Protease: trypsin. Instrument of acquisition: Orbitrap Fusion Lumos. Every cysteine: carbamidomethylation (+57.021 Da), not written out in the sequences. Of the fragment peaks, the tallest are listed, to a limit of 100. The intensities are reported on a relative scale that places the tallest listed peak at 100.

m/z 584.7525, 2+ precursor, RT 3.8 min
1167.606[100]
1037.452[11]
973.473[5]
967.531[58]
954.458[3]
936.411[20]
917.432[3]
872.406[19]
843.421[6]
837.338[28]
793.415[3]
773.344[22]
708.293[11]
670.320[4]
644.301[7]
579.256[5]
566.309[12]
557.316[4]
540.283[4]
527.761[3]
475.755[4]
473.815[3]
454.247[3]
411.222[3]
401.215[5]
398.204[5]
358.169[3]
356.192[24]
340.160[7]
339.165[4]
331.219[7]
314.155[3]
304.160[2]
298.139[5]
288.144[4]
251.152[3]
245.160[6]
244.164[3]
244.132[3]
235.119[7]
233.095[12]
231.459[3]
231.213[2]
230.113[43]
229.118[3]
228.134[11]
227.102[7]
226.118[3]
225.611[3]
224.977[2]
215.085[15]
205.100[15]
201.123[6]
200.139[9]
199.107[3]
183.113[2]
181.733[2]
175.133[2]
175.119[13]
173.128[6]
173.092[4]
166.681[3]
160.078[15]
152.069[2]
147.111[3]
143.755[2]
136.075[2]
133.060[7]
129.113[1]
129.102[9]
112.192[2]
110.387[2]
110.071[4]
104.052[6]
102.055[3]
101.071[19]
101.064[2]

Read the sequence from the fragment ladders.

Charge 2+ and m/z 584.7525 put the neutral mass of the precursor at 1167.490 Da.

From a start of water plus a proton (19.018), the y ions read from the C-terminal end:
y1 175.119: +156.101 = R
y2 304.160: +129.041 = E
y4 579.256: +275.096 = possibly M(+15.99) + Q (order not shown)
y5 708.293: +129.037 = E
y6 837.338: +129.045 = E
y7 936.411: +99.073 = V
y8 1037.452: +101.041 = T
From: last y ion; to: whole peptide (MH+); difference: 131.05 = M

That gives MTVEE<275.096>ER; these steps do not settle the rest.

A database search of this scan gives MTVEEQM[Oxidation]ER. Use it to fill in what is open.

- QM[Oxidation]: calculated 275.094, observed 275.096
Total: 1167.490 Da calculated, 1167.490 Da from the precursor.

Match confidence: high, 99%
What each peak is:
* 175.119 = y1+
* 304.160 = y2+
* 579.256 = y4+
* 708.293 = y5+
* 837.338 = y6+
* 936.411 = y7+
* 1037.452 = y8+
* 233.095 = b2+
* 644.301 = y5-CH4SO+
* 773.344 = y6-CH4SO+
* 872.406 = y7-CH4SO+
* 215.085 = b2-H2O+
* 314.155 = b3-H2O+
* 205.100 = a2+
* 101.071 = imm. Q
* 102.055 = imm. E
* 104.052 = imm. M
* 129.113 = imm. R